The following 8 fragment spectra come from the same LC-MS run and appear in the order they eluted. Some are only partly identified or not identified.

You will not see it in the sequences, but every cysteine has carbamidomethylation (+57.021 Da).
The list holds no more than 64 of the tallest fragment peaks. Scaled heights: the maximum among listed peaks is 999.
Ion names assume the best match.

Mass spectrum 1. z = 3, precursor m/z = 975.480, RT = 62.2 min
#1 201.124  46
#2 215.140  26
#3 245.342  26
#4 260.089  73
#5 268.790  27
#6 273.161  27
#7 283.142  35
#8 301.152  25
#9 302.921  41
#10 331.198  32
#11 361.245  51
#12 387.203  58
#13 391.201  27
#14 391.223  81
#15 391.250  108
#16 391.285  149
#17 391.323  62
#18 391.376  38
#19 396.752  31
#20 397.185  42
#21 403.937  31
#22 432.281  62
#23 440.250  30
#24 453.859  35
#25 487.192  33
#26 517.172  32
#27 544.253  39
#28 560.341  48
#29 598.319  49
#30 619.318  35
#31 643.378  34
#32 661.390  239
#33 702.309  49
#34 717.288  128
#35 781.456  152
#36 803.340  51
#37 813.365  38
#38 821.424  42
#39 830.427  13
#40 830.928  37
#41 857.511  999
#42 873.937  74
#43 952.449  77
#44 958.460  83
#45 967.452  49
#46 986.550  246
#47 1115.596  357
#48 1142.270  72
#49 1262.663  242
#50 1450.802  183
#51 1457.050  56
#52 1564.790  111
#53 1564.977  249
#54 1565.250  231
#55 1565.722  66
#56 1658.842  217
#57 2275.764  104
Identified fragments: 361.245 = y3, 432.281 = y4, 560.341 = y5, 661.390 = y6, 331.198 = y6²⁺, 857.511 = y8, 986.550 = y9, 1115.596 = y10, 1262.663 = y11, 1658.842 = y16, 260.089 = b3, 643.378 = y6-H2O, 201.124 = int VT, 215.140 = int TI, 283.142 = int PAGG, 301.152 = int TQA, 397.185 = int PAGGN, 544.253 = int PAGGNF, 598.319 = int PVTQAT
Best candidate: DGSM(+15.99)GSVTIGGTVSPAGGNFEEPVTQATLK isolated at M+1 - 85%
Monoisotopic mass: 2922.3917 Da
Backbone bonds with an ion: 10 of 29
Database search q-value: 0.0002
Precursor neutral mass: 2923.418 Da (M+1 peak)

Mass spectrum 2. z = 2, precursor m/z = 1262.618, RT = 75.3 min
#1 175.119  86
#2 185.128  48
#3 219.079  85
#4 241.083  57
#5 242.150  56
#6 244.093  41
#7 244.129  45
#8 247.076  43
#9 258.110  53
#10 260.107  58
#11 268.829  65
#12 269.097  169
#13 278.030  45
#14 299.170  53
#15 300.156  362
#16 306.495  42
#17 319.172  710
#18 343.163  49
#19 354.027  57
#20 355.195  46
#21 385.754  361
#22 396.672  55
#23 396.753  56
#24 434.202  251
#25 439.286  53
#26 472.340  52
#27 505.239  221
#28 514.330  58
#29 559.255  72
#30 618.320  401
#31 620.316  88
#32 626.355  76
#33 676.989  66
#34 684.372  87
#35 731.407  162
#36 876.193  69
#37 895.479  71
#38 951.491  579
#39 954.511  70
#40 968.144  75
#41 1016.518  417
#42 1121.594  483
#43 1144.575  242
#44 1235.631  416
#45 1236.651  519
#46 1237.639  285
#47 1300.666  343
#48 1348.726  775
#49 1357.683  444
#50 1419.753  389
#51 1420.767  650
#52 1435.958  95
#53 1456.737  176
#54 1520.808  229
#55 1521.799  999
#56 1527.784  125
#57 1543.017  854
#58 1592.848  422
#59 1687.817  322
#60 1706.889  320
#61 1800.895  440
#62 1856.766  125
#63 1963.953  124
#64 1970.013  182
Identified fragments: 175.119 = y1, 319.172 = y3, 434.202 = y4, 505.239 = y5, 618.320 = y6, 731.407 = y7, 951.491 = y9, 1121.594 = y11, 1235.631 = y12, 1348.726 = y13, 1419.753 = y14, 1520.808 = y15, 1963.953 = y19, 185.128 = b2, 300.156 = b3, 559.255 = b5, 244.129 = int ATA, 299.170 = int ALN, 1420.767 = y14+i, 1521.799 = y15+i
Best candidate: ALDMQEENATALNGLGYILADSGR isolated at M+2 - 95%
Monoisotopic mass: 2521.2119 Da
Backbone bonds with an ion: 15 of 23
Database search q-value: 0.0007
Precursor neutral mass: 2523.221 Da (M+2 peak)

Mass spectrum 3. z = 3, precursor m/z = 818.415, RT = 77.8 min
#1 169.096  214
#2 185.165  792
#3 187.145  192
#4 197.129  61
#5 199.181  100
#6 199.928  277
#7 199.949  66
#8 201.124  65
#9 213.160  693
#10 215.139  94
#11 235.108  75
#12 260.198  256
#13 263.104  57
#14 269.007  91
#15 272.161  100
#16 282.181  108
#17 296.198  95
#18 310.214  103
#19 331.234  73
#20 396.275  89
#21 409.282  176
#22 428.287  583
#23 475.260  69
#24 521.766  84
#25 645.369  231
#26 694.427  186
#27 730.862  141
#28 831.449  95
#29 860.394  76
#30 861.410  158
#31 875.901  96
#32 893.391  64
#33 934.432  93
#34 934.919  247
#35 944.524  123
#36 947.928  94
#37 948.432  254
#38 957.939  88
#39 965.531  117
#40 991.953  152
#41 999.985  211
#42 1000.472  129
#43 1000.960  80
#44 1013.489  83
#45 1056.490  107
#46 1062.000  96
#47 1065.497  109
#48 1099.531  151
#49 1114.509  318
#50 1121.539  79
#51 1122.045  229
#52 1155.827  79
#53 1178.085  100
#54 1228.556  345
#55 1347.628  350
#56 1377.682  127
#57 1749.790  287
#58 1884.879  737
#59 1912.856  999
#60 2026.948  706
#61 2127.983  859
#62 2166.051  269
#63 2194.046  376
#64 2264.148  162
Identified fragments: 260.198 = y2, 331.234 = y3, 428.287 = y4, 965.531 = y9, 875.901 = y16²⁺, 2026.948 = y18, 2127.983 = y19, 213.160 = b2, 1114.509 = b10, 1228.556 = b11, 1749.790 = b16, 1912.856 = b17, 2194.046 = b20, 948.432 = y17-H2O²⁺, 409.282 = b4-H2O, 185.165 = a2, 1884.879 = a17, 2166.051 = a20, 169.096 = int PA, 187.145 = int LT-CO, 197.129 = int LT-H2O, 201.124 = int LS, 215.139 = int LT, 282.181 = int LPA
Best candidate: VLLTIYNSGDNFLSSSYLPALK + a calcium ion in place of two protons (+37.947 Da) (site open) - 90%
Precursor neutral mass: 2452.223 Da

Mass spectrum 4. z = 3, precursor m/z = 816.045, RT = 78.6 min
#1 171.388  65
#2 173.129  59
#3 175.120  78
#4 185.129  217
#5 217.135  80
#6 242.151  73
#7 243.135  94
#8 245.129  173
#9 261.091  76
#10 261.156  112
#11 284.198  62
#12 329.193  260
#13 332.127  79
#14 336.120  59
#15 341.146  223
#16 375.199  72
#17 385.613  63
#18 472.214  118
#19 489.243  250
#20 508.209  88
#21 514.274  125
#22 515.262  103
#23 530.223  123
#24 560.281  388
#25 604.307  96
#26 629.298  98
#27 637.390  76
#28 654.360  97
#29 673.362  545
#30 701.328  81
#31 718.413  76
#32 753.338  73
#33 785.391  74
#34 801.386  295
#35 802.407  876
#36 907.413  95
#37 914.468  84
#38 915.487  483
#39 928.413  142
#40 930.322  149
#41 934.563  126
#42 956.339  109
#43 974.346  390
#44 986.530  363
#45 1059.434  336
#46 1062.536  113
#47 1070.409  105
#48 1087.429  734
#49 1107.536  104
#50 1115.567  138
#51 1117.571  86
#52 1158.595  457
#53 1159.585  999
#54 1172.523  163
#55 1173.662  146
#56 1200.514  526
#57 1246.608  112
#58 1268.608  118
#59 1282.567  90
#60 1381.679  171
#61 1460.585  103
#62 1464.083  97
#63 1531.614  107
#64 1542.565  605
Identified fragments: 261.156 = y2, 375.199 = y3, 489.243 = y4, 245.129 = y4²⁺, 560.281 = y5, 673.362 = y6, 802.407 = y7, 915.487 = y8, 986.530 = y9, 1115.567 = y10, 1246.608 = y11, 336.120 = b3, 974.346 = b9, 1087.429 = b10, 1200.514 = b11, 1460.585 = b13, 1531.614 = b14, 472.214 = y4-NH3, 785.391 = y7-NH3, 956.339 = b9-H2O, 1070.409 = b10-NH3, 1059.434 = a10, 1172.523 = a11, 185.129 = int AI, 243.135 = int IE, 261.091 = int ME, 332.127 = int MEA
Best candidate: YGDNATDNTIIMEAIELANNNK with a sodium ion in place of a proton (+21.982 Da) (unlocalised) - 90%
Precursor neutral mass: 2445.113 Da

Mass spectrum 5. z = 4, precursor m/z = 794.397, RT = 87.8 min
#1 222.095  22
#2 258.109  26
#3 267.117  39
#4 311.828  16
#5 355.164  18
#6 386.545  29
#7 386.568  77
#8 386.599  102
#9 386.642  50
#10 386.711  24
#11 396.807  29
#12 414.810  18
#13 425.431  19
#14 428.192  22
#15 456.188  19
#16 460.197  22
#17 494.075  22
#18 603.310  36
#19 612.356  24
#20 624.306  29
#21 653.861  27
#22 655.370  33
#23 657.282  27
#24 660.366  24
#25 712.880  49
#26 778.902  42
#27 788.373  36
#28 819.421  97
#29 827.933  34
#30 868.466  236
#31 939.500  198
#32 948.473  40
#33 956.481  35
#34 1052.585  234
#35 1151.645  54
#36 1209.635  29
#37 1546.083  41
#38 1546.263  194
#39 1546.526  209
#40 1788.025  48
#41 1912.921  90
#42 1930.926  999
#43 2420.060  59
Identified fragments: 660.366 = y6, 868.466 = y8, 939.500 = y9, 1052.585 = y10, 1151.645 = y11, 655.370 = y13²⁺, 712.880 = y14²⁺, 827.933 = y16²⁺, 956.481 = y18²⁺, 819.421 = y16-NH3²⁺, 456.188 = b4-NH3
Best candidate: QTGWAM(+15.99)LASNSVQEVMDSAVIAHAATLEAR isolated at M+1 - 60%; QTGWAMLASNSVQEVM(+15.99)DSAVIAHAATLEAR isolated at M+1 - 25%
The site of the modification is ambiguous.
Precursor neutral mass: 3173.559 Da (M+1 peak)

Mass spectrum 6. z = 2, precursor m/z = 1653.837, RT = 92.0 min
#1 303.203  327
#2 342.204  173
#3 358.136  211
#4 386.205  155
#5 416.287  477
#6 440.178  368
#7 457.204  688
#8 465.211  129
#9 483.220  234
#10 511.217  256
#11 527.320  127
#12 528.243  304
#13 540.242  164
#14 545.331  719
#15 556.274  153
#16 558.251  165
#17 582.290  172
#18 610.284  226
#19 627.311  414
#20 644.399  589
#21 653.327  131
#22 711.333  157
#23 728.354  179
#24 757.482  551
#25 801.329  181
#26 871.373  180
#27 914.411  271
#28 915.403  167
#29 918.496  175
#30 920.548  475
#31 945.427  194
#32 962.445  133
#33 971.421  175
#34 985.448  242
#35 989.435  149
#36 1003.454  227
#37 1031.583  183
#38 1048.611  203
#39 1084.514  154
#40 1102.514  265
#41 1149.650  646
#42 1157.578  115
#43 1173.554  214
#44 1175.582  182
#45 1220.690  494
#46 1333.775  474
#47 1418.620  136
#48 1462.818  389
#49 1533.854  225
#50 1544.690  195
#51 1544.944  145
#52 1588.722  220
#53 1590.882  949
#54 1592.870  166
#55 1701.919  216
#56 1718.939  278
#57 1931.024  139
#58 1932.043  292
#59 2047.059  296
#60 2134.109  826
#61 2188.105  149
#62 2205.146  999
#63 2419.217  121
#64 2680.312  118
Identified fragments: 303.203 = y3, 416.287 = y4, 545.331 = y5, 644.399 = y6, 757.482 = y7, 920.548 = y8, 1048.611 = y9, 1149.650 = y10, 1220.690 = y11, 1333.775 = y12, 1462.818 = y13, 1533.854 = y14, 1590.882 = y15, 1718.939 = y16, 1932.043 = y18, 2047.059 = y19, 2134.109 = y20, 2205.146 = y21, 528.243 = b6, 627.311 = b7, 728.354 = b8, 989.435 = b10, 1102.514 = b11, 1173.554 = b12, 1588.722 = b16, 527.320 = y5-H2O, 1031.583 = y9-NH3, 1701.919 = y16-NH3, 2188.105 = y21-NH3, 511.217 = b6-NH3, 610.284 = b7-NH3, 711.333 = b8-NH3, 871.373 = b9-NH3, 971.421 = b10-H2O, 1084.514 = b11-H2O, 342.204 = int LVE, 358.136 = int N(+0.98)GAN, 386.205 = int ANVT, 457.204 = int DNVQ
Best candidate: AVN(+0.98)GANVTCTIASDNVQGAELATQYLVELVGK - 90%
Monoisotopic mass: 3305.6449 Da
Backbone bonds with an ion: 22 of 31
Precursor neutral mass: 3305.659 Da

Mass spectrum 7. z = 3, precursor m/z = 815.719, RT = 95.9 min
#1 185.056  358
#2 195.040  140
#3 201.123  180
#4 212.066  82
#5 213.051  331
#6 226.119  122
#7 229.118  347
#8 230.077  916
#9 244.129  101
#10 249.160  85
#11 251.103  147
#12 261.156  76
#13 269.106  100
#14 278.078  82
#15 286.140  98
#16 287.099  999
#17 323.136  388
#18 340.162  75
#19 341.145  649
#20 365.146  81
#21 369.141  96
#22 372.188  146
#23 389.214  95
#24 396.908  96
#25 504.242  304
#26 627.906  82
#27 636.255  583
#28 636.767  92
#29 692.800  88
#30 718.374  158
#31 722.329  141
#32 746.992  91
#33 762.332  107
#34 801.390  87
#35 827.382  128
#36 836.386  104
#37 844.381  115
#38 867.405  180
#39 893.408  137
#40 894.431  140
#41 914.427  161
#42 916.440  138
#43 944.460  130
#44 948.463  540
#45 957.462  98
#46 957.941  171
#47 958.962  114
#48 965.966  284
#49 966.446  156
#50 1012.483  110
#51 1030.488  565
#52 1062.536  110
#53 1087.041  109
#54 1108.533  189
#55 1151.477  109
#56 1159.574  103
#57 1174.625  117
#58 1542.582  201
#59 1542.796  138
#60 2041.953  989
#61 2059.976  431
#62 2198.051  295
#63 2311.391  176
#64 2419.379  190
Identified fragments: 261.156 = y2, 389.214 = y3, 504.242 = y4, 718.374 = y6, 948.463 = y8, 1174.625 = y10, 916.440 = y15²⁺, 965.966 = y16²⁺, 2059.976 = y17, 1030.488 = y17²⁺, 1108.533 = y19²⁺, 230.077 = b2, 287.099 = b3, 244.129 = y2-NH3, 372.188 = y3-NH3, 957.462 = y16-NH3²⁺, 2041.953 = y17-H2O, 2198.051 = y19-H2O, 212.066 = b2-H2O, 213.051 = b2-NH3, 369.141 = b4-NH3, 201.123 = int VE-CO, 229.118 = int VE, 286.140 = int GVE
Best candidate: DNGVEVVYLEDLITETLDQNK + a calcium ion in place of two protons (+37.947 Da) (site open) - 90%
Precursor neutral mass: 2444.135 Da

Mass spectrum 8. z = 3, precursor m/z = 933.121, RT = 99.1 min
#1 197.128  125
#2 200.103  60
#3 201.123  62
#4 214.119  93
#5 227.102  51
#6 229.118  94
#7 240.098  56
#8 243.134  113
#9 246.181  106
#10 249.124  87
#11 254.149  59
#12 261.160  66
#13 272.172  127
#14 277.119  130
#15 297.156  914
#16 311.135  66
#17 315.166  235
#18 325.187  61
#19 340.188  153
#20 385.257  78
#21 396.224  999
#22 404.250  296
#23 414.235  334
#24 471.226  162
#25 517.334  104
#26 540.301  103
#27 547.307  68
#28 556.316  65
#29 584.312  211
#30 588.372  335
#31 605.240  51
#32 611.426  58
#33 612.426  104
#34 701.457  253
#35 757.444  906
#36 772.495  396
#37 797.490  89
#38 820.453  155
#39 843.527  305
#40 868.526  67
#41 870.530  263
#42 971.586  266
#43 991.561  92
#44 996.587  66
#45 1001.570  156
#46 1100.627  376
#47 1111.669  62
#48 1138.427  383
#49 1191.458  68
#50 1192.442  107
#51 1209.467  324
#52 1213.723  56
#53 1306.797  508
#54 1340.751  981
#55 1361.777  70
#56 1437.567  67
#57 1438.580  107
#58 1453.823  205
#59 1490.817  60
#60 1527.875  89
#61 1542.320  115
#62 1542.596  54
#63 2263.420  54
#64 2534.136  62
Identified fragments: 246.181 = y2, 404.250 = y4, 517.334 = y5, 588.372 = y6, 701.457 = y7, 772.495 = y8, 843.527 = y9, 971.586 = y10, 1100.627 = y11, 1213.723 = y12, 277.119 = b2, 1138.427 = b11, 1209.467 = b12, 1437.567 = b14, 1191.458 = b12-H2O, 1192.442 = b12-NH3, 249.124 = a2, 1438.580 = b14+i
Best candidate: FEN(+0.98)GTSDNSNAAVEFLEQAAIALSAVK - 65%; FENGTSDN(+0.98)SNAAVEFLEQAAIALSAVK - 15%; FENGTSDNSN(+0.98)AAVEFLEQAAIALSAVK - 10%
The site of the modification is ambiguous.
Precursor neutral mass: 2796.341 Da

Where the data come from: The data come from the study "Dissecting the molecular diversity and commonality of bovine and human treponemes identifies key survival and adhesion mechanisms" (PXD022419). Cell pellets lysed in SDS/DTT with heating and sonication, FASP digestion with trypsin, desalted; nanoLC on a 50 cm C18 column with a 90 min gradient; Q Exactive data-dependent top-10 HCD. Conditions of this sample: organism: Treponema phagedenis; material: cell pellet. For digestion, trypsin was used. The measurements were made on Q Exactive.